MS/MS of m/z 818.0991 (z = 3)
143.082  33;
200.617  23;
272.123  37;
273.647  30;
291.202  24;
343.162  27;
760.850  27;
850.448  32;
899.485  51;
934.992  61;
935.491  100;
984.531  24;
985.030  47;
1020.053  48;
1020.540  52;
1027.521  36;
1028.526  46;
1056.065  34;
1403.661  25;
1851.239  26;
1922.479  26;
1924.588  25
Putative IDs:
1. AAEAAAVAVLVSESRPGGEGVGVAER (prob. 90%)
Modified residues: none
Chemical formula: C103H174N32O37
Precursor mass error: +1.5 ppm
Explained intensity: 61%
Cleavages seen: 8 of 25
Cleavage: one end was not made by the enzyme
Order taken from the database: V9-R15, P16-R26
Peak annotations:
mz,ion
1027.52,y11
899.49,y18++
934.99,y19++
984.53,y20++
1020.05,y21++
143.08,b2
272.12,b3
343.16,b4
935.49,y19++ isotope
985.03,y20++ isotope
1028.53,y11 isotope

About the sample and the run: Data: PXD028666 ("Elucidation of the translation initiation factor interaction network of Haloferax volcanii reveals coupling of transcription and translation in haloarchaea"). The origin of the sample is Haloferax volcanii. The enzyme used for digestion was trypsin. Data were collected with HCD fragmentation on LTQ Orbitrap Velos.